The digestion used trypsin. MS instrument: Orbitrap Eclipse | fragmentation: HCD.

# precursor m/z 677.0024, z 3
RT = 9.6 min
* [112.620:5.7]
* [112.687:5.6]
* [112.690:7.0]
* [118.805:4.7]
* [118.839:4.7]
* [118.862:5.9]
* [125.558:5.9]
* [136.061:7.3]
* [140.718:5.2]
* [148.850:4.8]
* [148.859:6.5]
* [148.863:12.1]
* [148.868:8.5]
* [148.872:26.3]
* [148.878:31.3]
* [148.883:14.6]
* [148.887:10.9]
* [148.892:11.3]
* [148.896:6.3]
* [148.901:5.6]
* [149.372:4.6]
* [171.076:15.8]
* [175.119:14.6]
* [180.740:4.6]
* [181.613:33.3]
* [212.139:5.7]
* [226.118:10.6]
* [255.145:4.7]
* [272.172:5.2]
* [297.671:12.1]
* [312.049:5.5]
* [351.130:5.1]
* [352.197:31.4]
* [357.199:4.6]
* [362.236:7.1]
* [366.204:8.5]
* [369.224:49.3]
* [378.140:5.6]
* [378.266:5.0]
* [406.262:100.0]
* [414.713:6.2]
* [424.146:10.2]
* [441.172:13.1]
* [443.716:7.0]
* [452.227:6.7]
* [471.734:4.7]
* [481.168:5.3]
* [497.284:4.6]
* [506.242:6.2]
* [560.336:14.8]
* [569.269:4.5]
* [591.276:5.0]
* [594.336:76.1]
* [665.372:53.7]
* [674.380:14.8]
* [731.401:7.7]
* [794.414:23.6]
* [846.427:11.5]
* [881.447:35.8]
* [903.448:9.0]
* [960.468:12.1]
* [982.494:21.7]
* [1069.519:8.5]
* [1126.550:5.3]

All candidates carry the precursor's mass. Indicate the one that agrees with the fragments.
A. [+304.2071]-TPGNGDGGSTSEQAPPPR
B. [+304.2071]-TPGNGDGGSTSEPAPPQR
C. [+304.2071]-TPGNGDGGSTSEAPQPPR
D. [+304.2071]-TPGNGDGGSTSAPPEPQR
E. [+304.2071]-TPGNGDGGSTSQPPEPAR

Choose C, [+304.2071]-TPGNGDGGSTSEAPQPPR. b and y ions matched to peaks: 16 for A, 15 for B, 19 for C, 13 for D and 13 for E.

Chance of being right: 99%
Peak identities:
406.262 b1
594.336 y5
665.372 y6
369.224 y3
881.447 y8
352.197 y3-NH3
794.414 y7
982.494 y9
560.336 b3
674.380 b4
175.119 y1
441.172 internal PGNGD
297.671 y5++
960.468 b8
846.427 b6
226.118 internal PQ
903.448 b7
1069.519 y10
731.401 b5
1126.550 y11
272.172 y2
378.266 a1
255.145 y2-NH3
497.284 y4